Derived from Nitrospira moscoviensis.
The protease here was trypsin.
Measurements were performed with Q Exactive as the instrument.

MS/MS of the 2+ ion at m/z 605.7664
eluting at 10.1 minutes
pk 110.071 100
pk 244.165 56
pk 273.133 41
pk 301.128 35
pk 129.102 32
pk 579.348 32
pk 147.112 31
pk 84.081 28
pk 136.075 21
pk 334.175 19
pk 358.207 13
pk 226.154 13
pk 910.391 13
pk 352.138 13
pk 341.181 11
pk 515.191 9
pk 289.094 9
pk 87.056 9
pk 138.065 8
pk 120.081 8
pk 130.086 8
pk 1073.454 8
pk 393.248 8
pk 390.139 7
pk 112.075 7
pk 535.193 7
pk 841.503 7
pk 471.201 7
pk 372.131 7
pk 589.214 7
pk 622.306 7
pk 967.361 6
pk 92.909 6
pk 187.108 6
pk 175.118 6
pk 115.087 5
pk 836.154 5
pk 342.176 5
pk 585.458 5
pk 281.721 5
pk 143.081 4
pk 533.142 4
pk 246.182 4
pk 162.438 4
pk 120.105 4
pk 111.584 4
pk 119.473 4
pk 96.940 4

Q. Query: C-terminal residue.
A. K = lysine.

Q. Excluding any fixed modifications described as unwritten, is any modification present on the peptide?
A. Yes, it has carbamidomethylation on C3.

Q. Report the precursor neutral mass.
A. 1209.518 Da; that is (m/z − 1.00728) times 2.

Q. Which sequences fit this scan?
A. HYC(+57.02)QTYNPK (almost certain)

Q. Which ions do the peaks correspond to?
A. 84.081 -> immonium K-NH3; 87.056 -> immonium N; 110.071 -> immonium H; 129.102 -> y1-H2O+; 130.086 -> y1-NH3+; 136.075 -> immonium Y; 147.112 -> y1+; 226.154 -> y2-H2O+; 244.165 -> y2+; 273.133 -> a2+; 289.094 -> int C(+57.02)Q; 301.128 -> b2+; 341.181 -> y3-NH3+; 358.207 -> y3+; 372.131 -> int C(+57.02)QT-H2O; 390.139 -> int C(+57.02)QT; 589.214 -> b4+; 622.306 -> y5+; 910.391 -> y7+; 967.361 -> b7+; 1073.454 -> y8+